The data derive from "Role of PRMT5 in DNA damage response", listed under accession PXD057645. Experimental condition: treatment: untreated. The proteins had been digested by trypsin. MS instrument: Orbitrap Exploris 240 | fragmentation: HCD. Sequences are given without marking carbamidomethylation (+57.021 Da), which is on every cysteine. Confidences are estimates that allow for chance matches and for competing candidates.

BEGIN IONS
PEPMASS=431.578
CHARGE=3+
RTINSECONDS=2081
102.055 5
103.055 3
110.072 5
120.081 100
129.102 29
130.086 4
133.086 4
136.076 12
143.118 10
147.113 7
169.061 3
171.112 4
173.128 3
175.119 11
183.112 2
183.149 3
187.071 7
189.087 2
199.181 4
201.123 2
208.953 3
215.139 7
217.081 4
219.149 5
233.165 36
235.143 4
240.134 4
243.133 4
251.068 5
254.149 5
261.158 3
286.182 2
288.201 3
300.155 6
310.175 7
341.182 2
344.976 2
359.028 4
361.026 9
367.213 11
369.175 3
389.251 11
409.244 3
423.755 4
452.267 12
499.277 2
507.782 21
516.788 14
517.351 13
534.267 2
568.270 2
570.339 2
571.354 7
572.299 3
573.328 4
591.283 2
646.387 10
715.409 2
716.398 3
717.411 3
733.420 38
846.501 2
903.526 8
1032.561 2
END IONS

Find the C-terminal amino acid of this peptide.
It is arginine (R).

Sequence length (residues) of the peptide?
Length: 11 residues.

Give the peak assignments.
mz,ion
175.119,y1 +R
288.201,y2 +L
389.251,y3 +T
646.387,y5 +EK
733.420,y6 +S
367.213,y6 2+
846.501,y7 +I
423.755,y7 2+
903.526,y8 +G
452.267,y8 2+
1032.561,y9 +E
516.788,y9 2+
573.328,y10 2+ +I
261.158,b2 +FI
715.409,y6-H2O
716.398,y6-NH3
507.782,y9-H2O 2+
233.165,a2
143.118,int(GI-CO)
169.061,int(EG-H2O)
171.112,int(GI)
173.128,int(IS-CO)
183.112,int(IS-H2O)
187.071,int(EG)
189.087,int(SE-CO)
201.123,int(IS)
215.139,int(TL)
217.081,int(SE)
243.133,int(IE)
300.155,int(IEG)
102.055,imm(E)
120.081,imm(F)

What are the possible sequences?
FIEGISEKTLR (0.99)

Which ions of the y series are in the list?
y1, y2, y3, y5, y6, y7, y8, y9 and y10.

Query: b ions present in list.
b2.

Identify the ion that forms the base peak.
Ion imm(F) is the peak at m/z 120.081: the immonium ion of phenylalanine.

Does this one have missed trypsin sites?
1, C-terminal to K8.